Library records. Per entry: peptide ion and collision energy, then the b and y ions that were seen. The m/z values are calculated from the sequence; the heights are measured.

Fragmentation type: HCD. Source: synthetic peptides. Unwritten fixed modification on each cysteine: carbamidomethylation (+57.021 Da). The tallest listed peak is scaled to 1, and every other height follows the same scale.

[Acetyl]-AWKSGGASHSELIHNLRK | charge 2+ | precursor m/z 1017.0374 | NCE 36
303.21   0.180 <y2>
416.30   0.220 <y3>
515.26   0.330 <b4>
530.34   0.370 <y4>
572.28   0.050 <b5>
667.40   1.000 <y5>
700.34   0.040 <b7>
731.40   0.040 <y13^2>
759.91   0.080 <y14^2>
780.48   0.310 <y6>
803.43   0.290 <y15^2>
867.47   0.260 <y16^2>
893.57   0.400 <y7>
924.43   0.120 <b9>
943.98   0.050 <b17^2>
960.51   0.080 <y17^2>
1011.46   0.060 <b10>
1022.61   0.240 <y8>
1109.64   0.550 <y9>
1140.51   0.100 <b11>
1246.70   0.350 <y10>
1253.59   0.100 <b12>
1333.73   0.350 <y11>
1366.68   0.090 <b13>
1404.77   0.090 <y12>
1461.79   0.130 <y13>
1503.73   0.050 <b14>
1518.81   0.380 <y14>
1605.85   0.540 <y15>
1733.94   0.050 <y16>

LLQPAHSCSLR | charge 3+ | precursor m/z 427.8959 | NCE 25
175.12   0.058 <y1>
227.18   0.212 <b2>
355.23   0.038 <b3>
375.24   0.058 <y3>
380.18   0.192 <y6^2>
415.70   0.096 <y7^2>
464.23   1.000 <y8^2>
528.26   0.135 <y9^2>
535.27   0.077 <y4>
584.80   0.269 <y10^2>
622.30   0.192 <y5>
759.36   0.096 <y6>
830.39   0.077 <y7>
927.45   0.192 <y8>

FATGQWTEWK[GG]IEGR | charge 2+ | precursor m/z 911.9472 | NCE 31
175.12   0.110 <y1>
219.11   0.210 <b2>
232.14   0.270 <y2>
320.16   0.130 <b3>
361.18   0.330 <y3>
474.27   0.370 <y4>
505.24   0.130 <b5>
659.83   0.090 <y9^2>
691.32   0.110 <b6>
716.40   0.330 <y5>
752.37   0.100 <y11^2>
802.89   0.140 <y12^2>
838.41   0.050 <y13^2>
902.48   0.590 <y6>
1031.53   0.580 <y7>
1132.57   1.000 <y8>
1318.65   0.840 <y9>
1446.71   0.070 <y10>
1503.73   0.160 <y11>
1604.78   0.060 <y12>

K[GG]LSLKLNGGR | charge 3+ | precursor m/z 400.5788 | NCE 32
175.12   0.200 <y1>
232.14   0.020 <y2>
258.65   0.020 <y5^2>
289.16   0.250 <y3>
322.70   0.410 <y6^2>
356.23   0.050 <b2>
379.24   0.150 <y7^2>
403.20   0.830 <y4>
422.75   0.850 <y8^2>
443.26   0.060 <b3>
456.29   0.390 <b7^2>
479.30   0.470 <y9^2>
516.29   1.000 <y5>
556.35   0.050 <b4>
644.38   0.510 <y6>
757.47   0.120 <y7>
844.50   0.310 <y8>
957.58   0.090 <y9>

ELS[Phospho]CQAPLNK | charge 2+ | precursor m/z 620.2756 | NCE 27
147.11   0.160 <y1>
243.13   0.050 <b2>
261.16   0.280 <y2>
374.24   0.060 <y3>
471.29   1.000 <y4>
542.33   0.400 <y5>
670.39   0.140 <y6>
830.42   0.080 <y7>
997.42   0.150 <y8>

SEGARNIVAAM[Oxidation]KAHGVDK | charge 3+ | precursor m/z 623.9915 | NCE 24
147.11   0.531 <y1>
217.08   0.156 <b2>
262.14   0.375 <y2>
364.69   0.219 <b7^2>
377.71   0.156 <y7^2>
414.22   0.281 <b8^2>
418.23   0.312 <y4>
449.74   0.219 <b9^2>
451.23   0.250 <y8^2>
486.75   0.250 <y9^2>
522.27   0.250 <y10^2>
555.29   0.344 <y5>
615.28   0.656 <b6>
626.33   0.656 <y6>
658.34   0.250 <b13^2>
726.87   0.438 <b14^2>
728.37   0.406 <b7>
754.42   0.281 <y7>
755.38   0.125 <b15^2>
804.92   0.656 <b16^2>
827.44   0.344 <b8>
862.43   1.000 <b17^2>
898.47   0.281 <b9>
901.46   0.188 <y8>
969.51   0.188 <b10>
972.49   0.156 <y9>
1043.53   0.312 <y10>
1116.55   0.188 <b11>

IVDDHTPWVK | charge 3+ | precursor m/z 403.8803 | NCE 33
147.11   1.000 <y1>
213.16   0.090 <b2>
246.18   0.410 <y2>
265.16   0.040 <y4^2>
290.64   0.020 <b5^2>
341.16   0.020 <b6^2>
384.21   0.260 <y6^2>
432.26   0.180 <y3>
441.73   0.160 <y7^2>
499.24   0.320 <y8^2>
529.31   0.740 <y4>
548.77   0.210 <y9^2>
580.27   0.020 <b5>
630.36   0.290 <y5>
681.32   0.020 <b6>
767.42   0.070 <y6>
882.45   0.060 <y7>
997.47   0.070 <y8>

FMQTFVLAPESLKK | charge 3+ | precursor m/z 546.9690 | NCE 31
147.11   0.090 <y1>
275.21   0.070 <y2>
279.12   0.080 <b2>
351.21   0.530 <y6^2>
386.73   0.080 <y7^2>
388.29   0.020 <y3>
407.17   0.070 <b3>
443.27   0.050 <y8^2>
475.32   0.080 <y4>
492.81   0.030 <y9^2>
508.22   0.060 <b4>
566.34   0.020 <y10^2>
616.87   0.060 <y11^2>
655.29   0.080 <b5>
680.90   0.070 <y12^2>
701.42   1.000 <y6>
746.42   0.070 <y13^2>
754.36   0.230 <b6>
772.46   0.430 <y7>
867.44   0.060 <b7>
885.54   0.370 <y8>
984.61   0.110 <y9>
1131.68   0.060 <y10>
1232.72   0.020 <y11>

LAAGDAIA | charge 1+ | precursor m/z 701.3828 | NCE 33
185.13   0.650 <b2>
203.14   0.100 <y2>
256.17   0.340 <b3>
313.19   0.070 <b4>
428.21   0.880 <b5>
499.25   1.000 <b6>
612.34   0.110 <b7>

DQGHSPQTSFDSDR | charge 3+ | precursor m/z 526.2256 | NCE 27
175.12   0.090 <y1>
244.09   0.190 <b2>
263.11   0.030 <b5^2>
290.15   0.020 <y2>
301.11   0.010 <b3>
311.63   0.060 <b6^2>
320.14   0.470 <y5^2>
363.66   0.080 <y6^2>
375.66   0.220 <b7^2>
377.18   0.300 <y3>
414.18   0.070 <y7^2>
426.19   0.240 <b8^2>
438.17   0.100 <b4>
469.70   0.060 <b9^2>
492.20   0.830 <y4>
525.21   0.160 <b5>
570.25   0.020 <y10^2>
622.26   0.050 <b6>
639.27   1.000 <y5>
667.29   0.180 <y12^2>
726.31   0.630 <y6>
750.32   0.240 <b7>
827.35   0.440 <y7>
851.36   0.060 <b8>
938.40   0.070 <b9>
1052.46   0.030 <y9>
1139.50   0.020 <y10>

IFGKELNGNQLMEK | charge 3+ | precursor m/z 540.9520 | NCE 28
147.11   0.160 <y1>
261.16   0.140 <b2>
276.16   0.070 <y2>
381.69   0.020 <y6^2>
407.20   0.080 <y3>
520.28   0.130 <y4>
575.32   0.040 <b5>
648.34   0.070 <y5>
652.34   0.070 <y11^2>
673.35   0.060 <b12^2>
680.85   0.910 <y12^2>
737.87   0.040 <b13^2>
754.38   1.000 <y13^2>
762.38   0.060 <y6>
819.40   0.090 <y7>
933.45   0.090 <y8>
1046.53   0.050 <y9>
1101.57   0.020 <b10>
1175.57   0.060 <y10>

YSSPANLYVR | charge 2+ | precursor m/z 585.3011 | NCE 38
175.12   0.310 <y1>
251.10   0.130 <b2>
274.19   0.120 <y2>
416.74   0.300 <y7^2>
437.25   0.320 <y3>
460.25   0.020 <y8^2>
550.33   0.240 <y4>
664.38   0.760 <y5>
735.41   0.690 <y6>
832.47   1.000 <y7>
919.50   0.460 <y8>
1006.53   0.380 <y9>

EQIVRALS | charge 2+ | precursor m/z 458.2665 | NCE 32
106.05   0.130 <y1>
219.13   0.020 <y2>
258.11   0.170 <b2>
371.19   0.020 <b3>
446.27   0.400 <y4>
545.34   0.760 <y5>
626.36   0.040 <b5>
658.42   1.000 <y6>
697.40   0.060 <b6>
786.48   0.030 <y7>
810.48   0.020 <b7>

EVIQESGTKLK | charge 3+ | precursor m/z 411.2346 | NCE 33
147.11   0.627 <y1>
229.12   0.196 <b2>
245.17   0.020 <y4^2>
260.20   0.431 <y2>
273.68   0.118 <y5^2>
317.20   0.412 <y6^2>
342.20   0.020 <b3>
381.72   0.039 <y7^2>
388.29   0.294 <y3>
445.75   0.118 <y8^2>
489.34   0.216 <y4>
502.29   0.059 <y9^2>
546.36   0.549 <y5>
633.39   1.000 <y6>
762.44   0.667 <y7>
890.49   0.177 <y8>